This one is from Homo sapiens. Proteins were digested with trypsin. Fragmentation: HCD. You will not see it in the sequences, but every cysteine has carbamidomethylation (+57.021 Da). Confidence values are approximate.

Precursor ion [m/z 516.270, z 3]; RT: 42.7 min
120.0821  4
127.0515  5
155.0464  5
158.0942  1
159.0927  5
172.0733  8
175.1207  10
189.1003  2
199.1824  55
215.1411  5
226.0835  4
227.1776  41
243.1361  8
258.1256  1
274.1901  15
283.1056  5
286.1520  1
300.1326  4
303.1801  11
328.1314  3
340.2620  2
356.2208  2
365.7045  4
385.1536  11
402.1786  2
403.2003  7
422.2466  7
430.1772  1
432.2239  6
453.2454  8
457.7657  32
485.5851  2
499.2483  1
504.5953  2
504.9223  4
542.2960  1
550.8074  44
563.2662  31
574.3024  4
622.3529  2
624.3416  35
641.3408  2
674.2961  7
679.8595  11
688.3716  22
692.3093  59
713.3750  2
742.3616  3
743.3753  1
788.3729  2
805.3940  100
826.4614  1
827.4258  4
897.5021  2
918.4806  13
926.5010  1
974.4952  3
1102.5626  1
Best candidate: GNQFWAIRGNEVR, probability 99%
Modifications: none
Elemental formula: C68H103N23O19
Theoretical neutral mass: 1545.7801 Da
Intensity explained: 35%
Cleavages seen: 9 of 12
Species: Homo sapiens
Precursor neutral mass: 1545.788 Da
Peak labels: F immonium (120.0821); b2-NH3 (155.0464); y1-NH3 (158.0942); W immonium (159.0927); b2 (172.0733); y1 (175.1207); y2 (274.1901); b3-NH3 (283.1056); b3 (300.1326); y6^2 (365.7045); y7^2 (422.2466); b4-NH3 (430.1772); y8^2 (457.7657); y9-NH3^2 (542.2960); y9^2 (550.8074); y5 (574.3024); y10^2 (624.3416); y11-NH3^2 (679.8595); y11^2 (688.3716); y6-NH3 (713.3750); y7-NH3 (826.4614); y8-NH3 (897.5021)